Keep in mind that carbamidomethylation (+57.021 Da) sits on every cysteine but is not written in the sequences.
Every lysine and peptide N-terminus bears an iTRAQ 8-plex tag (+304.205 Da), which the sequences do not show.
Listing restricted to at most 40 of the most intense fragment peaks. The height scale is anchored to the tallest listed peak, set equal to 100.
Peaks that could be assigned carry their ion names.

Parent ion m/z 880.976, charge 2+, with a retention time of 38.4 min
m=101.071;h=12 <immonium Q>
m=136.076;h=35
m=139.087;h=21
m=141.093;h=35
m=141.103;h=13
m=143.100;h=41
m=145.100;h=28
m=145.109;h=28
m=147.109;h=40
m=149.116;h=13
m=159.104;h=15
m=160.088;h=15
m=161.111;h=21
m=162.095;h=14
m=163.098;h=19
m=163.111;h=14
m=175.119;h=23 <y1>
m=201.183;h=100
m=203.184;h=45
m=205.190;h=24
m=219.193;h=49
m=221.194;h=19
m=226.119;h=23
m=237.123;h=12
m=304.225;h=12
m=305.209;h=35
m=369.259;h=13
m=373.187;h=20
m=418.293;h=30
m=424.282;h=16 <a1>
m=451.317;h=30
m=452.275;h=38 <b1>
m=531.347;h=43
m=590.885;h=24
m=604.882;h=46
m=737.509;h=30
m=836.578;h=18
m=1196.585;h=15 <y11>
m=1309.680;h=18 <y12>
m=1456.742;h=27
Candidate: FLSSTEIQTAFGR, probable
PTMs: only the fixed ones; Formula: C72[13C]7H125N20[15N]O24; Monoisotopic mass: 1759.9412 Da; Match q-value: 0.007; Protein match: Phycocyanin alpha subunit (cpcA1, B0JHB6); Residues: 18-30; Neutral mass: 1759.937 Da; Order not shown by the fragments: S3-G12

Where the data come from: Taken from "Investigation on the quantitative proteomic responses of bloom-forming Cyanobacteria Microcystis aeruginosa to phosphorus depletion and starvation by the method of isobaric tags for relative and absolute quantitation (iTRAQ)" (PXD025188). Species: Microcystis aeruginosa. Cells ground in liquid nitrogen, TCA/acetone precipitation, SDT lysis, FASP trypsin digestion, 8-plex iTRAQ labelling, pooled, SCX fractionation into 15 fractions, C18 nanoLC-MS/MS (60 min) on Q Exactive, positive mode, top-10 HCD. Sample conditions: strain: FACHB-905; material: cells; medium: BG-11 with varied phosphorus; time: 7 days; mixed conditions: phosphorus 5.4 mg/L (2 replicates), 0.054 mg/L (3 replicates), 0 mg/L (3 replicates); fraction: SCX fraction 6. Digested with trypsin. MS instrument: Q Exactive HF | fragmentation: HCD.